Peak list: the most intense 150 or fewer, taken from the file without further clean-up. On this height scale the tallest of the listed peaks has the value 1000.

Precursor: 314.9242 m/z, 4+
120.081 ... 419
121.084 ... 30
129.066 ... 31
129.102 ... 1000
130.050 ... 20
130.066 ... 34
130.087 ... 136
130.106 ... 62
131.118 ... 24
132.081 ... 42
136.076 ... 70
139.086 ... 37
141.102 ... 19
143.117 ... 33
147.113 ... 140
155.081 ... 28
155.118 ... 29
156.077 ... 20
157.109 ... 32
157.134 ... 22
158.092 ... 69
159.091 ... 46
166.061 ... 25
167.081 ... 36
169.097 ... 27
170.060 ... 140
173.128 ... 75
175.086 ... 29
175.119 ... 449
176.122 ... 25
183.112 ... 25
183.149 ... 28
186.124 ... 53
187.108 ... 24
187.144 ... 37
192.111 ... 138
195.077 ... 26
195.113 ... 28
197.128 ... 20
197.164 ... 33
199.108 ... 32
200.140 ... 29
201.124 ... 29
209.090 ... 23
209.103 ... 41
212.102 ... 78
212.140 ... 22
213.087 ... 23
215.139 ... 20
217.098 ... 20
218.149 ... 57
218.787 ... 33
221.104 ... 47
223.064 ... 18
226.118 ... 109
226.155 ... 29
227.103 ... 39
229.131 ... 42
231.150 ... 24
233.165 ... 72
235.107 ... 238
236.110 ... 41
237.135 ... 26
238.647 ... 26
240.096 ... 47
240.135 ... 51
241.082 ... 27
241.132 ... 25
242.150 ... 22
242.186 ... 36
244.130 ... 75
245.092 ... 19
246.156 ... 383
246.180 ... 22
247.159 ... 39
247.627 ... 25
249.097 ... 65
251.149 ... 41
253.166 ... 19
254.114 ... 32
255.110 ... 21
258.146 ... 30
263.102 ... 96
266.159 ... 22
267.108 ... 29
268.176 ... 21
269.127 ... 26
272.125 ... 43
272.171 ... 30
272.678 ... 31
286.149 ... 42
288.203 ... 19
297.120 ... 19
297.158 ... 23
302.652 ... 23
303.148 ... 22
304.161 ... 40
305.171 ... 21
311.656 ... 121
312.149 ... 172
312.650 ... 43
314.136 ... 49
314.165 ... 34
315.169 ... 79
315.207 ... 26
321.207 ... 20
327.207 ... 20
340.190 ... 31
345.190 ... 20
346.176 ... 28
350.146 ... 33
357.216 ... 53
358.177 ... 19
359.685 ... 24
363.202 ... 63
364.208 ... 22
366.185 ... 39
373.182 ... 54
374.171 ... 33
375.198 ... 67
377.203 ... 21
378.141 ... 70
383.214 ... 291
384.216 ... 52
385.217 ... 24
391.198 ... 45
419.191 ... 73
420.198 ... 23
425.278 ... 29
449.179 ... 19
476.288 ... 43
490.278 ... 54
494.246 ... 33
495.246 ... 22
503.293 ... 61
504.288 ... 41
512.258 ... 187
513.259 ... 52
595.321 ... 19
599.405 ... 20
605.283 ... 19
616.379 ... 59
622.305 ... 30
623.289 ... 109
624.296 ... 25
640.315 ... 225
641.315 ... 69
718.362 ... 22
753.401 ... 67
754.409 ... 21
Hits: {"IKDFIQEHAR": "very high"}
Calculated monoisotopic mass: 1255.6673 Da | Intensity explained: 39% | Cleavages seen: 8 of 9 | Order not fixed by the main ion series: I1-K2
Peak assignments:
175.119 y1
246.156 y2
383.214 y3
192.111 y3^2
512.258 y4
640.315 y5
753.401 y6
377.203 y6^2
242.186 b2
357.216 b3
157.109 y1-H2O
158.092 y1-NH3
229.131 y2-NH3
366.185 y3-NH3
494.246 y4-H2O
247.627 y4-H2O^2
622.305 y5-H2O
623.289 y5-NH3
311.656 y5-H2O^2
312.149 y5-NH3^2
340.190 b3-NH3
244.130 b4-NH3^2
391.198 internal KDF
120.081 F immonium
121.084 F immonium isotope
176.122 y1 isotope
247.159 y2 isotope
312.650 y5-NH3^2 isotope
384.216 y3 isotope
385.217 y3 2nd isotope
495.246 y4-H2O isotope
513.259 y4 isotope
624.296 y5-NH3 isotope
641.315 y5 isotope
754.409 y6 isotope

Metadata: The sample was digested using trypsin. Acquired on Q Exactive with HCD.